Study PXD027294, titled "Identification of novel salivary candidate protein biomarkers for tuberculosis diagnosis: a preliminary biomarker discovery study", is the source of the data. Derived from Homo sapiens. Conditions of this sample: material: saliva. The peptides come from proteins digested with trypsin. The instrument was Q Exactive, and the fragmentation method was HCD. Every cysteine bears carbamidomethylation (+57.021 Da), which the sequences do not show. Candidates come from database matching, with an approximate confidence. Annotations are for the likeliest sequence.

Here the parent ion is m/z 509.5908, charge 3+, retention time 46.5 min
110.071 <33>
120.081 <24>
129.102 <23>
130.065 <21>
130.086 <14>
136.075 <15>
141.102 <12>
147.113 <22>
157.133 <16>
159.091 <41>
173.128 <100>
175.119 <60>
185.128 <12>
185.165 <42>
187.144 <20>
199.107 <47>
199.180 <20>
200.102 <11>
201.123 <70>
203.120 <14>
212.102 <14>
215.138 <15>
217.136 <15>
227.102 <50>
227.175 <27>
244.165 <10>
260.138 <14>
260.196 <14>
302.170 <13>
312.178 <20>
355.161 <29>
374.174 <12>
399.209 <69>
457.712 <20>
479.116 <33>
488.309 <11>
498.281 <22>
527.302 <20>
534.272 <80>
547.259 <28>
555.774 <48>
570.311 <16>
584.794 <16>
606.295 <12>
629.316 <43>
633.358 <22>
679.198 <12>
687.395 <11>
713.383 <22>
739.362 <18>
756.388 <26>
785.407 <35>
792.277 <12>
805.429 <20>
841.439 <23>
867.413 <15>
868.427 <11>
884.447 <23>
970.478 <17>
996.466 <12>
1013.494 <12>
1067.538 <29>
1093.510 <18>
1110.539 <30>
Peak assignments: Imm-H (110.071), a(2) (157.133), Imm-W (159.091), y(1) (175.119), b(2) (185.128), y(2) (312.178), y(3) (399.209), y(4) (498.281), y(5) (629.316), y(7) (785.407), b(11)-NH3 (1110.539)
Ranked matches:
* LAQANGWGVMVSHR as its M+1 isotope: 85%
Mods: none
Intensity explained: 23%
Backbone bonds with an ion: 7 of 13